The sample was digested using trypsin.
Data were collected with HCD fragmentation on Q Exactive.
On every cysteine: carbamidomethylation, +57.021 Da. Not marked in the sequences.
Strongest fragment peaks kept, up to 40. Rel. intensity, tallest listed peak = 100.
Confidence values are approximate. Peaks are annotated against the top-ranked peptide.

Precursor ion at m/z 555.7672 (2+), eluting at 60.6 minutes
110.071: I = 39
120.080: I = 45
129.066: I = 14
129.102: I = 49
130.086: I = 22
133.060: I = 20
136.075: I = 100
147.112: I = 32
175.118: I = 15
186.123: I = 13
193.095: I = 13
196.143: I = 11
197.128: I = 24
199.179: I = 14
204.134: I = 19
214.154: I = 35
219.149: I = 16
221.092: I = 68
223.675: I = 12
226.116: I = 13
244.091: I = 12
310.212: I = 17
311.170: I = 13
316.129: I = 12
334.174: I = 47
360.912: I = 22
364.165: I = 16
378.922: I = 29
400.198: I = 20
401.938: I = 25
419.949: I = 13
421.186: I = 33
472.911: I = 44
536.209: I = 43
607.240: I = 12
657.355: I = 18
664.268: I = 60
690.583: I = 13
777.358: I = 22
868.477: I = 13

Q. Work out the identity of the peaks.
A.
  136.08 imm Y
  221.09 b2
  664.27 y7
  129.10 y1-H2O
  334.17 b3
  536.21 y5
  421.19 y4
  147.11 y1
  777.36 y8
  130.09 y1-NH3
  204.13 y2
  364.17 y3
  129.07 internal-GA
  193.10 a2
  186.12 y2-H2O
  607.24 y6
  244.09 internal-GAN(deam)

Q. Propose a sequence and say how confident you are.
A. YGLLGAN(deam)GCGK
How sure: confident, 99%
Competing matches: none

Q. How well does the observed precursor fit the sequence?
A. Theoretical m/z = 555.7660, thus error = +2.1 ppm.